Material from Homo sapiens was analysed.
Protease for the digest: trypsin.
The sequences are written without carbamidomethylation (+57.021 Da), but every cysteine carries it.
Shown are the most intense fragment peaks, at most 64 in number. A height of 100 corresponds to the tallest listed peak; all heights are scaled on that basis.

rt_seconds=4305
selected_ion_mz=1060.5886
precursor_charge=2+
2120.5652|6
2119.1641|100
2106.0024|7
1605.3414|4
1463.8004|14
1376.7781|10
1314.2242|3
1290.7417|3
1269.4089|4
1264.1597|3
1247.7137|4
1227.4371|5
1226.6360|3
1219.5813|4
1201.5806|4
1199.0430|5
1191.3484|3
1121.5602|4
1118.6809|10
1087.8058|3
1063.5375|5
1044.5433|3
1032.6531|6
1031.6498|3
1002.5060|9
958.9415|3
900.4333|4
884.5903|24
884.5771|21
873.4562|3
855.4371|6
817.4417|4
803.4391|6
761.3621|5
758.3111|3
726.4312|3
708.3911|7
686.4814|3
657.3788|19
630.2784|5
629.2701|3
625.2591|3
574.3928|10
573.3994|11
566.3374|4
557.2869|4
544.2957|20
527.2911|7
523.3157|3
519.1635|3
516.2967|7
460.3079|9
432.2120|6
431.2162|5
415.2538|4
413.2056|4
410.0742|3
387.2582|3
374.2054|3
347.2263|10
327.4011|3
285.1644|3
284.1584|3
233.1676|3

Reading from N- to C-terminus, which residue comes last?
That is lysine (K).

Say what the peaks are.
y3 +ISK at 347.2263, y4 +L at 460.3079, y5 +L at 573.3994, y6 +L at 686.4814, y8 +PT at 884.5771, y9 +F at 1031.6498, y10 +S at 1118.6809, y11 +E at 1247.7137, y12 +E at 1376.7781, y13 +S at 1463.8004, b4 at 415.2538, b5 +E at 544.2957, b6 +L at 657.3788, b8 +SE at 873.4562, b9 +E at 1002.5060, b8-H2O at 855.4371, a4 at 387.2582, internal LSTE at 431.2162

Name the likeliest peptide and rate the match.
#1 ILSTELSEESFPTLLLISK, confident, 99%

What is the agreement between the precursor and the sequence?
Calc. m/z 1060.5905, error -1.8 ppm.

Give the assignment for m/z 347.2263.
The ion y3 gives the peak at m/z 347.2263; it corresponds to the last 3 residues (ISK), charge 1+.